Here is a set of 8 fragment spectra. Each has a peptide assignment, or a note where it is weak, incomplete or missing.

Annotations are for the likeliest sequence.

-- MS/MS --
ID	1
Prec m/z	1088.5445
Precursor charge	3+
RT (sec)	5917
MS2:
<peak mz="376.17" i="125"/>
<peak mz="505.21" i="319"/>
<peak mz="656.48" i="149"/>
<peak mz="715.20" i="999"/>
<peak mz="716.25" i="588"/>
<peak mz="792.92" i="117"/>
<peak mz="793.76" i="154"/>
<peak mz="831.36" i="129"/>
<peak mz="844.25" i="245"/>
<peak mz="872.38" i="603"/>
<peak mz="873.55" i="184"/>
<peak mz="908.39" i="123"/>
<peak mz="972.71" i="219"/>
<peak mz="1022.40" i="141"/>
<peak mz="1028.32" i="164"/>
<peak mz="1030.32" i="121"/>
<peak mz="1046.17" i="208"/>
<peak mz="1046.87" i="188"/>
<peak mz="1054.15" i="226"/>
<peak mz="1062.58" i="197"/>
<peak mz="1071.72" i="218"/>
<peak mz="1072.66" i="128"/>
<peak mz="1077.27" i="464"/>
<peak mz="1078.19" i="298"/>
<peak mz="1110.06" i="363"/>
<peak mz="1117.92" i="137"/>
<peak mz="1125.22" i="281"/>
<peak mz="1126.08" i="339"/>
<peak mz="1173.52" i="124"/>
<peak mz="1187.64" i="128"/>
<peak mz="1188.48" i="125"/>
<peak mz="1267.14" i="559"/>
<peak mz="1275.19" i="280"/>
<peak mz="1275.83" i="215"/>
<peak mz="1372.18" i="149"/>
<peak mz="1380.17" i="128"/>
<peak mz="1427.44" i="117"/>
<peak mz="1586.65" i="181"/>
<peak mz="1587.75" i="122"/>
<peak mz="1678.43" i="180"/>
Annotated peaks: 376.17 (y(1)), 505.21 (y(2)), 715.20 (y(4)), 844.25 (y(5)), 656.48 (b(4)), 872.38 (b(6)), 1173.52 (b(9)), 1586.65 (b(13)), 793.76 (b(13)^2), 908.39 (b(15)^2), 972.71 (b(16)^2), 1275.19 (b(20)^2), 1380.17 (b(22)^2), 1028.32 (y(6)-18), 1046.17 (y(15)^2 or y(6)), 716.25 (y(4)+i), 873.55 (b(6)+i), 1587.75 (b(13)+i)
Matches: {"(+229.16)-LTVIDTPGFGDQINNENC(+57.02)W(+15.99)EPIEK(+229.16)": "30%", "(+229.16)-LTVIDTP(+15.99)GFGDQINNENC(+57.02)WEPIEK(+229.16)": "10%", "something unlisted": "60%"}
The fragments leave the site open.

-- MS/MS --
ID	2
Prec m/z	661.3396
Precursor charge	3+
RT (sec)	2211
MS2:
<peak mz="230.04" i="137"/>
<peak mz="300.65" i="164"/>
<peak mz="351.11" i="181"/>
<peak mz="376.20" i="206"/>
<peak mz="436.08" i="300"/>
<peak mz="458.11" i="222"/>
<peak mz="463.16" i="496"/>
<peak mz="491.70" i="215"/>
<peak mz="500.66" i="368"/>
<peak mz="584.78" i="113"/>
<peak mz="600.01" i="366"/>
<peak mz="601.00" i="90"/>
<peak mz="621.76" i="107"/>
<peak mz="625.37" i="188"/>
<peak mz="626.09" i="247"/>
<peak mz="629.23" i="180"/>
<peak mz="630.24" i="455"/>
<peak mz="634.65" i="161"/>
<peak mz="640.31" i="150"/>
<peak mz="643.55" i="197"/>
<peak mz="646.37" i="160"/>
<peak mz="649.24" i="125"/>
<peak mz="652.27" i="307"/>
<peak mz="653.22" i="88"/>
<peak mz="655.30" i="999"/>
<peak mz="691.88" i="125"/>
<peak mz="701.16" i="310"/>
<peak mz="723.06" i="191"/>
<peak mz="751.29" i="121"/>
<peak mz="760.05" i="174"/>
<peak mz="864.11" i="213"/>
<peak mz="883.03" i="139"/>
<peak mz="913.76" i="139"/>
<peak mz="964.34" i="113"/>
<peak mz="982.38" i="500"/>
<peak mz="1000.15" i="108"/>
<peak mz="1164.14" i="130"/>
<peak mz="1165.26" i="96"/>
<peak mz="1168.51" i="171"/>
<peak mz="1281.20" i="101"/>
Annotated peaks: 376.20 (y(1)), 463.16 (y(2)), 600.01 (y(3)), 300.65 (y(3)^2), 701.16 (y(4)), 351.11 (y(4)^2), 436.08 (y(6)^2), 500.66 (y(7)^2), 630.24 (y(9)^2), 723.06 (b(4)), 982.38 (b(6)), 1168.51 (b(8)), 584.78 (b(8)^2), 691.88 (b(10)^2), 760.05 (b(11)^2), 964.34 (b(6)-18), 751.29 (b(11)-18^2), 491.70 (b(6)^2 or y(7)-18^2), 655.30 (parent-18^3), 601.00 (y(3)+i)
Matches: {"(+229.16)-YNTDC(+57.02)VQ(+0.98)GLTHSK(+229.16)": "98%"}
PTMs: a TMT 6/10/11-plex tag on the N-terminus, carbamidomethylation on C5, deamidation on Q7 and a TMT 6/10/11-plex tag on K13 | Matched intensity: 64%

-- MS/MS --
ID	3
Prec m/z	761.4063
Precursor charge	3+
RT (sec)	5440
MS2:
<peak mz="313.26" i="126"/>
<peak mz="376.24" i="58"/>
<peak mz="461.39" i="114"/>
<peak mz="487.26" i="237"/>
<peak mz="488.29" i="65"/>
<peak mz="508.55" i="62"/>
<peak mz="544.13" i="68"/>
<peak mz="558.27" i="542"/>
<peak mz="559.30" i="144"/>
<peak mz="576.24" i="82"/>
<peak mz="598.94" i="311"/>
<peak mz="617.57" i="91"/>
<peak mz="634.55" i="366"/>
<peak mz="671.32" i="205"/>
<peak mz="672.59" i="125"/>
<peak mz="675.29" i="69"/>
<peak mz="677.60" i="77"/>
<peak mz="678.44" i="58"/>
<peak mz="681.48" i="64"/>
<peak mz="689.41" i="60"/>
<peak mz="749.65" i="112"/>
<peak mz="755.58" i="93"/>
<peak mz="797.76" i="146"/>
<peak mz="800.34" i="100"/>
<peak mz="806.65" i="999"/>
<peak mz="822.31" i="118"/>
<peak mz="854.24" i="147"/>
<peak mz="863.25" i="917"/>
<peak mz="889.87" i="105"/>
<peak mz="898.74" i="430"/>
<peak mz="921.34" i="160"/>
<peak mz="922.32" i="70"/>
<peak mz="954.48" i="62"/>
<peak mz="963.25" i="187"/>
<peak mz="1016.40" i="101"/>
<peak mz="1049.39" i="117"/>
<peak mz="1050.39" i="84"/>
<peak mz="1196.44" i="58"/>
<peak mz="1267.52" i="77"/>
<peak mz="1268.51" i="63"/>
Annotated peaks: no assignments
Matches: not identified

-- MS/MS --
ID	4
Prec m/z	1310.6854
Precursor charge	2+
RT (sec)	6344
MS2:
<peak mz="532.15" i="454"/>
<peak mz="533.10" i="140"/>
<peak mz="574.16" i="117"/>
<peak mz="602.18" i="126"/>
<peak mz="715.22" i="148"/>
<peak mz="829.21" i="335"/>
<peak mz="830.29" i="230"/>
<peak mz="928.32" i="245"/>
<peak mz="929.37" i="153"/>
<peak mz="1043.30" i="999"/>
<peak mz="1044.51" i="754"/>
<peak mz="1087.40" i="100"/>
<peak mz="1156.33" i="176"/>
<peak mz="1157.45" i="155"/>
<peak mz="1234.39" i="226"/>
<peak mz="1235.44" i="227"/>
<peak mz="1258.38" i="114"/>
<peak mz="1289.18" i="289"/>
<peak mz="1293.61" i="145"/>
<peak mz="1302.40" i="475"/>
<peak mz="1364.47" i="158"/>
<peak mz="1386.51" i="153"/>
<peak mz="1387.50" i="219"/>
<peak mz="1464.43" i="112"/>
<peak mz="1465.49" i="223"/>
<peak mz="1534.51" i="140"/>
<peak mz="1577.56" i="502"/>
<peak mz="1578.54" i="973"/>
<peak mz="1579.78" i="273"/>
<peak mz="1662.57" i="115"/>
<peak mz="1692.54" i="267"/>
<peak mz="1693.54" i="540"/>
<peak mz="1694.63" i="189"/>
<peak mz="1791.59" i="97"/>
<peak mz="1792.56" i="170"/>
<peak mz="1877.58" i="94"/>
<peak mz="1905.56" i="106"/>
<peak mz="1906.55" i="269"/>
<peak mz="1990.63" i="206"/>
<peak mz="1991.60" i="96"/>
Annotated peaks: 532.15 (y(4)), 1087.40 (y(9)), 1234.39 (y(10)), 1464.43 (y(12)), 1577.56 (y(13)), 1692.54 (y(14)), 1791.59 (y(15)), 1905.56 (y(16)), 602.18 (b(4)), 715.22 (b(5)), 829.21 (b(6)), 928.32 (b(7)), 1043.30 (b(8)), 1156.33 (b(9)), 1386.51 (b(11)), 574.16 (a(4)), 1302.40 (parent-17^2), 533.10 (y(4)+i), 830.29 (b(6)+i), 929.37 (b(7)+i), 1157.45 (b(9)+i)
Matches: {"(+229.16)-FD(-18.01)GALNVDLTEFQTNLVPYPR": "35%", "something unlisted": "65%"}

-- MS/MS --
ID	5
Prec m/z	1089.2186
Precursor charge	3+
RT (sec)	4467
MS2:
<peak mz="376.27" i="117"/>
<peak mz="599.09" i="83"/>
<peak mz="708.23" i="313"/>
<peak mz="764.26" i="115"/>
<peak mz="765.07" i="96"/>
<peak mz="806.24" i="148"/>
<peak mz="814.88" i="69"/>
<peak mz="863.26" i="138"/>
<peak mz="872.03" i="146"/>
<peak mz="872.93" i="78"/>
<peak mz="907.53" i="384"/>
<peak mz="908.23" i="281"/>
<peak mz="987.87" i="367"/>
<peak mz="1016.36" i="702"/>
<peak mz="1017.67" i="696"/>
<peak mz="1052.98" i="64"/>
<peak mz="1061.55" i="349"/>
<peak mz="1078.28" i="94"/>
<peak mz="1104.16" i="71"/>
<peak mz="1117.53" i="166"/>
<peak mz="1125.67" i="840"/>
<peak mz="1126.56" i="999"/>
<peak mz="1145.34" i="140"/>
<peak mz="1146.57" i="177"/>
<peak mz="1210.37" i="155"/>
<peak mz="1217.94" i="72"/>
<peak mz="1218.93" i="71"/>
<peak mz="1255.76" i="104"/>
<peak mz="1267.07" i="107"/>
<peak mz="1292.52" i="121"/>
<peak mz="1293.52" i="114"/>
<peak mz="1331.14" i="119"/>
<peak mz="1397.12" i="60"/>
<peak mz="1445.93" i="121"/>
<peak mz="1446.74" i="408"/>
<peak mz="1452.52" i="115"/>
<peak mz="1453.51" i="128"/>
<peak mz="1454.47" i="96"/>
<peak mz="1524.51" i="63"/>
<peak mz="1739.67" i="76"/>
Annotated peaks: 376.27 (y(1)), 1016.36 (y(7)), 1145.34 (y(8)), 1292.52 (y(9)), 1452.52 (y(10)), 708.23 (b(10)^2), 764.26 (b(11)^2), 814.88 (b(12)^2), 872.03 (b(13)^2), 907.53 (b(14)^2), 987.87 (b(15)^2), 1125.67 (b(17)^2), 1267.07 (b(20)^2), 1445.93 (b(23)^2), 806.24 (b(12)-17^2 or b(12)-18^2), 863.26 (b(13)-17^2 or b(13)-18^2), 1293.52 (y(9)+i), 1453.51 (y(10)+i)
Matches: {"(+229.16)-AYH(+57.02)EQLSVAEITNAC(+57.02)FEPANQMVK(+229.16)": "30%", "something unlisted": "70%"}

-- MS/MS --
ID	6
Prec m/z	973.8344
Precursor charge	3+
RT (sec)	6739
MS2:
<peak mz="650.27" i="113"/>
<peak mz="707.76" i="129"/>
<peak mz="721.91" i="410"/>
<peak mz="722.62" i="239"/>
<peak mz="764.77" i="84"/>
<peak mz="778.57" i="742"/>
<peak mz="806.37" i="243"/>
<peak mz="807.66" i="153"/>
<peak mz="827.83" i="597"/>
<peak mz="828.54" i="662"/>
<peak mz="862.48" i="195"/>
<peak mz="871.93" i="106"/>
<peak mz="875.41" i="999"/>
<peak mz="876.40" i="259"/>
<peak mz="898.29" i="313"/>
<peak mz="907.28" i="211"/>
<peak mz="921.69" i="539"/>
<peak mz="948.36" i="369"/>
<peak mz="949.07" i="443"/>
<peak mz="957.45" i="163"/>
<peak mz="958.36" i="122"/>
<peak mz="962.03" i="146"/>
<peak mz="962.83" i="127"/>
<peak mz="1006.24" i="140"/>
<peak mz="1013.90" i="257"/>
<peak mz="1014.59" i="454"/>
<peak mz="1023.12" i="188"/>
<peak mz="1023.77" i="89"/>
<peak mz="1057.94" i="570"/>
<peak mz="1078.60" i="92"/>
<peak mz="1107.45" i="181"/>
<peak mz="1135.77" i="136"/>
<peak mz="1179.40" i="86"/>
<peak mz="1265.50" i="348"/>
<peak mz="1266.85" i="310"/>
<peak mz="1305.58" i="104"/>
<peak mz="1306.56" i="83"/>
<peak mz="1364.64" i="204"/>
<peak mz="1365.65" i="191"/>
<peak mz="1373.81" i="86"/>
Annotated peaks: 650.27 (y(5)), 806.37 (y(7)), 875.41 (y(8)), 1107.45 (y(10)), 1265.50 (y(12)), 1364.64 (y(13)), 921.69 (y(17)^2), 1078.60 (b(8)), 1305.58 (b(10)), 721.91 (b(11)^2), 778.57 (b(12)^2), 827.83 (b(13)^2), 871.93 (b(14)^2), 907.28 (b(15)^2), 957.45 (b(16)^2), 1023.12 (b(17)^2), 1057.94 (b(18)^2), 1135.77 (b(20)^2), 862.48 (b(14)-18^2), 876.40 (y(8)+i), 1306.56 (b(10)+i), 1365.65 (y(13)+i)
Matches: {"(+229.16)-LTTPTYGDLNHLVSATMS(-18.01)GVTTC(+57.02)LR": "30%", "something unlisted": "70%"}

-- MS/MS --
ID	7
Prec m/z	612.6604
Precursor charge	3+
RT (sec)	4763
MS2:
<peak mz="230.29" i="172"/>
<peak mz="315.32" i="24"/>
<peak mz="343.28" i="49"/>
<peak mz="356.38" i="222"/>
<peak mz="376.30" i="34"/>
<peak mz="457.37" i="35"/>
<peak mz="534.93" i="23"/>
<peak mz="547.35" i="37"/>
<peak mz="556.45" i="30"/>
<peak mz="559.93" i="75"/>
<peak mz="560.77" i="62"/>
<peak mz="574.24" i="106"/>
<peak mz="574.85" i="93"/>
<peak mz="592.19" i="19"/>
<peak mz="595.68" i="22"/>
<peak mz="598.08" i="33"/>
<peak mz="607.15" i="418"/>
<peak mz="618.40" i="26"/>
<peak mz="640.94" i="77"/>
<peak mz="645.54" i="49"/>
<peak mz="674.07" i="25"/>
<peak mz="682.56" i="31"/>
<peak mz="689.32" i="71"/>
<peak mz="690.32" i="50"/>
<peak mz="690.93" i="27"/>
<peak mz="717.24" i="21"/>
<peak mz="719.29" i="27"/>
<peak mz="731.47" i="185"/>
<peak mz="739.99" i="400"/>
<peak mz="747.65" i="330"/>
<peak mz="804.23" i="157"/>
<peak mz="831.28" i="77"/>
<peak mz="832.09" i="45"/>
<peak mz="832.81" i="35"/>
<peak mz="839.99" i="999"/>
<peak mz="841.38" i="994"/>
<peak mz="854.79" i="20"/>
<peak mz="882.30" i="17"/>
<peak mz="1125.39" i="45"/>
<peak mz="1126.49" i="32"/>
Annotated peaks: 376.30 (y(1)), 547.35 (y(3)), 618.40 (y(4)), 689.32 (y(5)), 640.94 (y(9)^2), 747.65 (y(11)^2), 343.28 (b(1)), 457.37 (b(2)), 556.45 (b(3)), 574.24 (b(7)^2), 645.54 (b(9)^2), 674.07 (b(10)^2), 315.32 (a(1))
Matches: {"(+229.16)-INVYYNEAAGNK(+229.16) with a sodium ion in place of a proton (+21.982 Da) (unlocalised)": "90%"}

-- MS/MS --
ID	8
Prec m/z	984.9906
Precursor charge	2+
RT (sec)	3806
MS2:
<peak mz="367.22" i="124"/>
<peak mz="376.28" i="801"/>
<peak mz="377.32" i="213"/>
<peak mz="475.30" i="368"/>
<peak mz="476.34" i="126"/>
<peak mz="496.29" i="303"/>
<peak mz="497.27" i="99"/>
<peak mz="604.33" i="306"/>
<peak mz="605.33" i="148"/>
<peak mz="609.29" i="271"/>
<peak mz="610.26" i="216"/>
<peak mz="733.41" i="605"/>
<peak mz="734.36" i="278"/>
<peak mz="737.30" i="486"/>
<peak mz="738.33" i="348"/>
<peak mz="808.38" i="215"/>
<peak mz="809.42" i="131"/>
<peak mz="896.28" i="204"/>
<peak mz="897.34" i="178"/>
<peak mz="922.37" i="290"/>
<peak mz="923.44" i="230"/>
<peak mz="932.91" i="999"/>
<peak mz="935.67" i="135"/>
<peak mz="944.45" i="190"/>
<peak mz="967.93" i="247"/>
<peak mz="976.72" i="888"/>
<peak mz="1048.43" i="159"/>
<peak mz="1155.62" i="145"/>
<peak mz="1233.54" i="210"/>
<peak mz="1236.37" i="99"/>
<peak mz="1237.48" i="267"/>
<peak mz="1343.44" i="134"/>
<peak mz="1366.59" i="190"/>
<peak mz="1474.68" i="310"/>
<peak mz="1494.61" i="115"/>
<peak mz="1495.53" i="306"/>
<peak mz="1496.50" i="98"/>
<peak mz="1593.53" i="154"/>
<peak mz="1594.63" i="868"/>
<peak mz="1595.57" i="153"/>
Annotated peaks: 376.28 (y(1)), 475.30 (y(2)), 604.33 (y(3)), 733.41 (y(4)), 367.22 (b(1)), 496.29 (b(2)), 609.29 (b(3)), 808.38 (b(5)), 922.37 (b(6)), 1236.37 (b(8)), 1494.61 (b(10)), 1593.53 (b(11)), 737.30 (b(4) or y(10)^2), 377.32 (y(1)+i), 476.34 (y(2)+i), 497.27 (b(2)+i), 605.33 (y(3)+i), 734.36 (y(4)+i), 809.42 (b(5)+i)
Matches: {"(+229.16)-HELQANC(+47.98)YEEVK(+229.16)": "85%", "something unlisted": "15%"}
PTMs: a TMT 6/10/11-plex tag on the N-terminus, trioxidation on C7 and a TMT 6/10/11-plex tag on K12 | Matched intensity: 44%

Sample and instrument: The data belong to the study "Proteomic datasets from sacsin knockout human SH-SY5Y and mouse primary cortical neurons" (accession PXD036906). The material is from Mus musculus. Cleaved with trypsin. Fragmentation technique: CID. Fragments were measured at unit resolution, so match them within 0.5 m/z.